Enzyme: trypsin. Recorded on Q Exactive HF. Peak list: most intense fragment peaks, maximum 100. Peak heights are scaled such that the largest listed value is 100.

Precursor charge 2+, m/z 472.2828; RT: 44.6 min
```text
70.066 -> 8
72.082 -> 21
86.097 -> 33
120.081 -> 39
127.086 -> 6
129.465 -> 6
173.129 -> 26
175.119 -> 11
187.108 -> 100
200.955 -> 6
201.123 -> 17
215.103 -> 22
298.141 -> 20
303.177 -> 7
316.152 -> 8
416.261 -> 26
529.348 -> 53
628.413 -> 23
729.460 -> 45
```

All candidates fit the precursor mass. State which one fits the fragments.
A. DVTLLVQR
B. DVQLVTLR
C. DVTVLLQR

Candidate C.

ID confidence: 99%
Peak labels:
175.119 → y1
303.177 → y2
416.261 → y3
529.348 → y4
628.413 → y5
729.460 → y6
215.103 → b2
316.152 → b3
298.141 → b3-H2O
187.108 → a2
173.129 → internal VT-CO
201.123 → internal VT
72.082 → imm. V
86.097 → imm. L/I